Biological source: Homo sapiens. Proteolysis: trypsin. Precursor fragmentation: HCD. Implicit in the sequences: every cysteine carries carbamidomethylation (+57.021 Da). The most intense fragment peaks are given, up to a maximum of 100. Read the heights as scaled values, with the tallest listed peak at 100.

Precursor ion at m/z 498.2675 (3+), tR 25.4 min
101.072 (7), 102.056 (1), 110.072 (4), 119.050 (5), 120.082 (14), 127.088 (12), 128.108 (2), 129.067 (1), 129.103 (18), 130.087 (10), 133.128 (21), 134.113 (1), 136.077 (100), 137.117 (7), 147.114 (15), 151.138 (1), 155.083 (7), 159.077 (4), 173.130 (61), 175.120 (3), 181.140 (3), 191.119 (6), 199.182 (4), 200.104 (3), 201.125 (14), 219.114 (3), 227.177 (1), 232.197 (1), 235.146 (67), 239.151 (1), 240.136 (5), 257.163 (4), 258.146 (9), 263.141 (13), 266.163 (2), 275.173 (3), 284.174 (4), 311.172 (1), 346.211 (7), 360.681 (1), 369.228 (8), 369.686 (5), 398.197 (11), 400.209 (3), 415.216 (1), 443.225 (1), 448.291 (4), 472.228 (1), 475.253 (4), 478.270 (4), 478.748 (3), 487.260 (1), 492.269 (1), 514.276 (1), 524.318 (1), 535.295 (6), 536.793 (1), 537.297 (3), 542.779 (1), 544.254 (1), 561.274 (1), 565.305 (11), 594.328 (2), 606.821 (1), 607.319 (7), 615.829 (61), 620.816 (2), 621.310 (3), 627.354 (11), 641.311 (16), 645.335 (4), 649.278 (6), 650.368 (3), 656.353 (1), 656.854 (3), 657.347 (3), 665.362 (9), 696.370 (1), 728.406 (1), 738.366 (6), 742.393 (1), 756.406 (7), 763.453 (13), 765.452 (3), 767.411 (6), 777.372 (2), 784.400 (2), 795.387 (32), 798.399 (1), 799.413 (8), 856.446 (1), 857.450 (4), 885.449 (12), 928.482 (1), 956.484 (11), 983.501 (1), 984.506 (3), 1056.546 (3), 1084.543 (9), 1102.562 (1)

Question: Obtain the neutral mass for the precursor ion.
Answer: With 1.00728 as the proton mass, (m/z − 1.00728) × 3 = 1491.781 Da.

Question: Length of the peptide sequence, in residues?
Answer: A total of 13 residues.

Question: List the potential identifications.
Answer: YVTGAQRLEEAQK
Conf.: 0.99
Other candidates: none close

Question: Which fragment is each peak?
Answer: y1 +K 147.114 | y2 +Q 275.173 | y3 +A 346.211 | y4 +E 475.253 | y9++ 536.793 | y10++ +G 565.305 | y11++ +T 615.829 | y12++ +V 665.362 | b2 +YV 263.141 | y1-H2O 129.103 | y1-NH3 130.087 | y2-H2O 257.163 | y2-NH3 258.146 | y11-H2O++ 606.821 | y11-NH3++ 607.319 | y12-H2O++ 656.353 | y12-NH3++ 656.854 | a2 235.146 | int. GA 129.067 | int. TG 159.077 | int. VT-CO 173.130 | int. AQ 200.104 | int. VT 201.125 | immonium Q 101.072 | immonium E 102.056 | immonium Y 136.077

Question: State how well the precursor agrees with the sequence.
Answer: We calculate m/z 498.2633, so the error is +8.4 ppm.

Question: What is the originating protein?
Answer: Centromere/kinetochore protein zw10 homolog (ZW10, O43264), residues 131 to 143.

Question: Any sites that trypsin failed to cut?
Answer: 1, located after R7.

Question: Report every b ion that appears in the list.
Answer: b2.